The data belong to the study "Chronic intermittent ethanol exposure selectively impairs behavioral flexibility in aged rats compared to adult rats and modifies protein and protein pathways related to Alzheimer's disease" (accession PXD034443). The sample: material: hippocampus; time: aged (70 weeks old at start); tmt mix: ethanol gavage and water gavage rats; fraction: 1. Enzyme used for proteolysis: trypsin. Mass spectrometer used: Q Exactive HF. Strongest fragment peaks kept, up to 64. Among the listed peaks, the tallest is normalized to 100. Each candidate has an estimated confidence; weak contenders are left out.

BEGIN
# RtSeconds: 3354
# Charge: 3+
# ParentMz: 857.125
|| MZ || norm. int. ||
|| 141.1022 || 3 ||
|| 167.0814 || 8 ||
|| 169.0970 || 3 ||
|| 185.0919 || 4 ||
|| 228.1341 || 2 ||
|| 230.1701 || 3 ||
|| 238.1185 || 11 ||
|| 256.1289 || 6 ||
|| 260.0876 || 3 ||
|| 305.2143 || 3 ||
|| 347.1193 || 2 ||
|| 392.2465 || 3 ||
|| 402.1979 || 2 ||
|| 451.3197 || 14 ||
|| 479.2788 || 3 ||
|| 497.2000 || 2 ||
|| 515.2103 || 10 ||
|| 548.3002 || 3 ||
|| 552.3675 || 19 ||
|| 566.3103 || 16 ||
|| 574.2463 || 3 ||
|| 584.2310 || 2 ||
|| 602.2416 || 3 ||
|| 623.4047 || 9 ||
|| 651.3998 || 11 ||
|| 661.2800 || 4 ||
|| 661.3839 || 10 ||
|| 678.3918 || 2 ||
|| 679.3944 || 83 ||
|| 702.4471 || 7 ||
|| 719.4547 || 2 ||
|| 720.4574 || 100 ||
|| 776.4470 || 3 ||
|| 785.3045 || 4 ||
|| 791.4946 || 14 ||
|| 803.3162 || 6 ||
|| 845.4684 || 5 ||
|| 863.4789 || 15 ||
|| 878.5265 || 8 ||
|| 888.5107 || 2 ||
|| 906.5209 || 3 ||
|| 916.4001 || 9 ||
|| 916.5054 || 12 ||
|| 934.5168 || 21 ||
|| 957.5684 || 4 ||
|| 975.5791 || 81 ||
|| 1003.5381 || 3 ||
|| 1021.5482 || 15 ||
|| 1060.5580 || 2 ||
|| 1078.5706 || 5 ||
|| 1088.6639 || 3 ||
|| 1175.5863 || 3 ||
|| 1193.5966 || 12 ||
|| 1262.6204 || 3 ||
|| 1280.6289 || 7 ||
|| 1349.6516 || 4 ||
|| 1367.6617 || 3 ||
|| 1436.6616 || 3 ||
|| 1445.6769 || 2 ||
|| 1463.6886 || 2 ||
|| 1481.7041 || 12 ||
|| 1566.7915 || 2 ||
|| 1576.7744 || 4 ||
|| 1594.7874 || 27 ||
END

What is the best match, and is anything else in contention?
(tmtpro)-SSSLPSASGDSSNLPSAPATK(tmtpro)
Assignment confidence: 99%

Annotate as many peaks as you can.
720.4574 (y4) | 679.3944 (b4) | 975.5791 (y7) | 1594.7874 (b14) | 934.5168 (b7) | 552.3675 (y2) | 566.3103 (b3) | 863.4789 (b6) | 1021.5482 (b8) | 451.3197 (y1) | 791.4946 (y5) | 1481.7041 (b13) | 916.5054 (b7-H2O) | 1193.5966 (b10) | 651.3998 (a4) | 238.1185 (internal PSA-H2O) | 515.2103 (internal PSASGD) | 661.3839 (b4-H2O) | 623.4047 (y3) | 167.0814 (internal PS-H2O) | 878.5265 (y6) | 702.4471 (y4-H2O) | 1280.6289 (b11) | 256.1289 (internal PSA) | 845.4684 (b6-H2O) | 1078.5706 (b9) | 1576.7744 (b14-H2O) | 957.5684 (y7-H2O) | 185.0919 (internal PS) | 1349.6516 (b12-H2O) | 169.0970 (internal AP) | 1367.6617 (b12) | 776.4470 (b5) | 1088.6639 (y8) | 1003.5381 (b8-H2O) | 305.2143 (tag ion) | 260.0876 (internal SGD) | 548.3002 (b3-H2O) | 141.1022 (internal AP-CO) | 906.5209 (a7) | 392.2465 (b1) | 1262.6204 (b11-H2O) | 1175.5863 (b10-H2O) | 479.2788 (b2) | 1463.6886 (b13-H2O) | 402.1979 (internal SSNL) | 1566.7915 (a14) | 1060.5580 (b9-H2O) | 347.1193 (internal SGDS) | 228.1341 (internal NL)

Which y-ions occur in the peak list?
y1, y2, y3, y4, y5, y6, y7 and y8.

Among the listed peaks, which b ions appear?
b1, b2, b3, b4, b5, b6, b7, b8, b9, b10, b11, b12, b13 and b14.